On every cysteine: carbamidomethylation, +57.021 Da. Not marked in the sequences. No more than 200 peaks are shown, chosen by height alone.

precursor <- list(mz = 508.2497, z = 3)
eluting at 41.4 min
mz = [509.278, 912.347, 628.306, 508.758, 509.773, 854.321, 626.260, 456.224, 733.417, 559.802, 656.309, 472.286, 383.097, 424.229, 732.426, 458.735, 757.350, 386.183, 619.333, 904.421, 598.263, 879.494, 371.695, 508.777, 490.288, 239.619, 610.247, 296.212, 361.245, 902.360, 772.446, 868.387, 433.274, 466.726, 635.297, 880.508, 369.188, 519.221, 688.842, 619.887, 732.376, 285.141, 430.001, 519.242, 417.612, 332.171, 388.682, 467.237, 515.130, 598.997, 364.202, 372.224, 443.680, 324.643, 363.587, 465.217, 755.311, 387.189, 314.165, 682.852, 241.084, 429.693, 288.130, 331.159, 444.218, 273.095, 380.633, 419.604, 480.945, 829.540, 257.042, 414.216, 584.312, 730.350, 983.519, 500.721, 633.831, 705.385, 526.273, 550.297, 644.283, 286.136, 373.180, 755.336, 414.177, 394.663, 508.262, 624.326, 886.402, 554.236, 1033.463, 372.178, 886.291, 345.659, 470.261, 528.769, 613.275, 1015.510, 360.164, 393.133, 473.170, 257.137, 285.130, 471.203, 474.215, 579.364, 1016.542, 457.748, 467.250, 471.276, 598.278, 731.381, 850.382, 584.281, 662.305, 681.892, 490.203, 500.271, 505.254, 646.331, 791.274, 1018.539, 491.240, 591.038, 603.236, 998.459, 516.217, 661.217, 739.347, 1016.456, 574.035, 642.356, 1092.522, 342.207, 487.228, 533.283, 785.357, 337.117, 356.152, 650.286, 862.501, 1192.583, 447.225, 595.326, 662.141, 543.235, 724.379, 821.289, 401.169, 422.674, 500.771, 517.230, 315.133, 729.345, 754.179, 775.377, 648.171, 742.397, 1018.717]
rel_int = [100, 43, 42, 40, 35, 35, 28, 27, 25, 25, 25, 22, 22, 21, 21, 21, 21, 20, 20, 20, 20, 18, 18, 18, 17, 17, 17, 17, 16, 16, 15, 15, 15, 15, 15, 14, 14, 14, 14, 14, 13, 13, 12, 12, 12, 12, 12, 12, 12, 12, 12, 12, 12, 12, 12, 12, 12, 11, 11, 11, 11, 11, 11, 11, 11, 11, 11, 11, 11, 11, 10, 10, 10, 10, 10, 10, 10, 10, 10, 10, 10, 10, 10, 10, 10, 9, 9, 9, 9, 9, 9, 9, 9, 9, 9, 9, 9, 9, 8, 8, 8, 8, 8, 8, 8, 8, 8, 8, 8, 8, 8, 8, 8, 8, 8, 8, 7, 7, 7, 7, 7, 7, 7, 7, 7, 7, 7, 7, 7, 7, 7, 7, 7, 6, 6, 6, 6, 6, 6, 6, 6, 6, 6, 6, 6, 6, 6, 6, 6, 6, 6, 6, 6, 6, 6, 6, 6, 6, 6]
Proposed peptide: EEFTHFLEELTK, 99%
Molecular formula: C70H103N15O23
Calculated mass: 1521.7351 Da
Matched intensity: 9%
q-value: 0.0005
Source protein: Enolase (eno, P0A6Q1)
Protein positions: 271-282
Observed mass: 1521.727 Da
Residues whose order the peaks leave open: E1-T4, H5-L7, L10-K12
Peak annotations:
y3: 361.25
y4: 490.29
y5: 619.33
y8: 1016.54
b7: 904.42
b8: 1033.46
b8^2+: 517.23
y9-H2O^2+: 550.30
y10-NH3^2+: 624.33
y11-NH3^2+: 688.84
b2-H2O: 241.08
b5-H2O: 626.26
b7-H2O: 886.40

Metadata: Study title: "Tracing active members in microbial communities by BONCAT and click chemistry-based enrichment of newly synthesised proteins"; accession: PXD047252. Species in the dataset: Saccharomyces cerevisiae and Escherichia coli str. K-12 substr. W3110. The study develops a workflow to enrich newly synthesised proteins labelled by BONCAT (azidohomoalanine) using click chemistry and streptavidin affinity capture for metaproteomics. It was tested on a mixture of AHA-labelled E. coli shifted from glucose to lactose and unlabelled yeast. It was then applied to a laboratory biogas reactor community shifted from glucose to ethanol. Protease used: trypsin. Instrument: Bruker Daltonics timsTOF series.